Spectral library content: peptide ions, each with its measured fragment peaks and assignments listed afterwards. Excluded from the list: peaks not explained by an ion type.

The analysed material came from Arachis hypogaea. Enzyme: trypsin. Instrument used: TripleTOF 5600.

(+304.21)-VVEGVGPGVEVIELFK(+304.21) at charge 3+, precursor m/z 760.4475
305.211 283 intact tag
383.190 196 internal-PGVE
404.280 365 b1
451.316 999 y1
503.342 213 b2
598.396 473 y2
711.475 330 y3
788.476 259 b5
840.502 330 y4
845.511 516 b6
999.586 285 b8
1227.689 260 b10
1326.768 211 b11
Probability correct: 99%

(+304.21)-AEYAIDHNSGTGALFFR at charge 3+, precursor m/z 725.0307
110.072 999 H immonium
136.074 361 Y immonium
175.118 341 y1
252.108 207 internal-HN
305.166 152 y2-NH3
305.213 230 intact tag
376.254 414 b1
477.293 180 a2
505.293 444 b2
640.356 192 a3
668.354 611 b3
710.407 325 y6
739.390 486 b4
811.450 156 y7
852.476 243 b5
955.484 199 y9
967.489 432 b6
1069.552 533 y10
1206.597 161 y11
1321.604 156 y12
Probability correct: 99%

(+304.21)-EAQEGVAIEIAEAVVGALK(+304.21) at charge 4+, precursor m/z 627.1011
157.096 147 internal-GV
157.133 176 internal-AI-CO
185.129 181 internal-AI
201.085 180 internal-AE
243.133 226 internal-IE
314.172 365 internal-AIE
434.249 679 b1
451.314 999 y1
505.297 418 b2
564.393 351 y2
633.357 261 b3
635.429 145 y3
692.457 772 y4
762.390 134 b4
791.525 180 y5
819.423 447 b5
890.483 133 a6
918.489 209 b6
989.520 644 b7
1102.599 173 b8
1231.644 301 b9
1415.761 158 b11
Probability correct: 99%

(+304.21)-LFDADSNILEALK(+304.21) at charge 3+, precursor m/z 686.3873
418.304 222 b1
451.315 999 y1
565.355 357 b2
635.443 285 y3
680.403 278 b3
751.433 193 b4
764.475 203 y4
877.565 234 y5
1049.539 187 b7-H2O
1067.522 513 b7
Probability correct: 99%